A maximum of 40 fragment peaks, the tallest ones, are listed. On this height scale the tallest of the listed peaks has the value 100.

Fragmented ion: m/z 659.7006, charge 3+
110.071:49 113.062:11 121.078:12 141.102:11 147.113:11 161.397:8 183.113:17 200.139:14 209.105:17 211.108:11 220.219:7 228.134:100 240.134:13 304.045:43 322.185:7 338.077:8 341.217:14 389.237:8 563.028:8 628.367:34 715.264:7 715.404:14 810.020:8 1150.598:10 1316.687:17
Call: INILAHPATAM(+15.99)ISPAALEK
Confidence in the match: 90%
Mods: oxidation on M11; Monoisotopic mass: 1976.0765 Da; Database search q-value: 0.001
Ions assigned: 228.134 b2+; 110.071 imm(H); 628.367 y6+; 209.105 internal AH; 715.404 y7+; 200.139 a2+; 341.217 b3+; 240.134 internal PAA; 147.113 y1+; 211.108 b2-NH3+; 389.237 y3+; 322.185 internal LAH

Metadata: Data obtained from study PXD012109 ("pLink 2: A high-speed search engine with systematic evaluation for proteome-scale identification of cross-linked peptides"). The sample is from Escherichia coli. Conditions of this sample: material: periplasmic proteins; medium: M9 medium; mixed: unlabeled and 15N-labeled cells; fraction: 7. The digesting enzyme was trypsin. Peptides were fragmented with HCD and the spectra were recorded on Q Exactive.